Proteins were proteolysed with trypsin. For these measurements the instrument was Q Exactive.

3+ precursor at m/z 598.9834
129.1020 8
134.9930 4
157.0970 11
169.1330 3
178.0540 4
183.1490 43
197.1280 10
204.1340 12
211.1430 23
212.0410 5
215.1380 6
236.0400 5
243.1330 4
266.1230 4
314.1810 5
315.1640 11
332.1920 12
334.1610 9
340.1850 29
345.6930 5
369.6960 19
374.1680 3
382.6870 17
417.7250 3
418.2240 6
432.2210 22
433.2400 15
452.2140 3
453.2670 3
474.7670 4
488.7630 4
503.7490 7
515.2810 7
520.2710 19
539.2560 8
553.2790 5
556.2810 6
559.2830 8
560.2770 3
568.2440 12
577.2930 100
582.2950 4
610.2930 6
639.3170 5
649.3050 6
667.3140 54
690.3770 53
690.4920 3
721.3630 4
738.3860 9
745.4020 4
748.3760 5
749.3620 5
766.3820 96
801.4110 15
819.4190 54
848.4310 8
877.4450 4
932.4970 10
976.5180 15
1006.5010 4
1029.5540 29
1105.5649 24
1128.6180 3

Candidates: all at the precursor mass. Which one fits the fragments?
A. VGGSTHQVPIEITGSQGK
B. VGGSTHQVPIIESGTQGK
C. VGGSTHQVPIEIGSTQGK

C - VGGSTHQVPIEIGSTQGK.

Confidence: very high
Marked peaks:
129.1020  a2
157.0970  b2
169.1330  internal VP-CO
183.1490  internal PI-CO
197.1280  internal VP
204.1340  y2
211.1430  internal PI
215.1380  internal IE-CO
243.1330  internal IE
266.1230  internal HQ
314.1810  y3-H2O
315.1640  y3-NH3
332.1920  y3
334.1610  b7++
340.1850  internal PIE
345.6930  y7++
374.1680  internal GSTQ
432.2210  b9++
433.2400  y4
453.2670  internal PIEI
488.7630  b10++
515.2810  y10++
520.2710  y5
539.2560  b6
553.2790  b11++
559.2830  y6-H2O
577.2930  y6
639.3170  a7
649.3050  b7-H2O
667.3140  b7
690.3770  y7
738.3860  a8
748.3760  b8-H2O
749.3620  b8-NH3
766.3820  b8
801.4110  y8-H2O
819.4190  y8
848.4310  y17++
932.4970  y9
976.5180  b10
1029.5540  y10
1105.5649  b11
1128.6180  y11